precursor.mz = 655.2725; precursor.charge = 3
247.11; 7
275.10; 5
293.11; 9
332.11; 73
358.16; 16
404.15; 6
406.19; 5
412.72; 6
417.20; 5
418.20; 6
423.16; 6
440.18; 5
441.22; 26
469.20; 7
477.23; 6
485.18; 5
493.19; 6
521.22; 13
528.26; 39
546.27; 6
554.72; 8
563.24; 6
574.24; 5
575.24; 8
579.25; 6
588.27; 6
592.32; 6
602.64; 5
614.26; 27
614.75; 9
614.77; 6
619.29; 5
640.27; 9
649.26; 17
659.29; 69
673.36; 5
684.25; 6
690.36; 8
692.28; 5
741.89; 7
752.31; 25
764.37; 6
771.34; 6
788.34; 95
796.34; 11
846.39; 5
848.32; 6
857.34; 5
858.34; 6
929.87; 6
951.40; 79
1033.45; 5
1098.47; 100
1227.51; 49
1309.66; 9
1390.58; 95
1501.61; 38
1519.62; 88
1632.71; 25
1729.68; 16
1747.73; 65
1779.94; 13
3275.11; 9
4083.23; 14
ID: SEDIEYEFFEM[+15.9949]SHER - 99%
Modified residues: oxidation on M11
Theoretical neutral mass: 1962.7942 Da
Error: +0.8 ppm
Explained intensity: 59%
Cleavages seen: 9 of 14
Neutral mass: 1962.796 Da
Identified fragments: 441.22: y3, 528.26: y4, 951.40: y7, 1098.47: y8, 1227.51: y9, 614.26: y9(2+), 1390.58: y10, 1519.62: y11, 1632.71: y12, 1747.73: y13, 332.11: b3, 574.24: b5, 1501.61: y11-H2O, 293.11: internal EY, 358.16: internal EDI, 440.18: internal YEF

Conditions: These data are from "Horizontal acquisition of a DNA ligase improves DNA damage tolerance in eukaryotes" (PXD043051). Species of origin: Adineta vaga. Experimental condition: material: whole animal soluble protein extract. The digestion used trypsin. Note that the instrument was timsTOF Pro.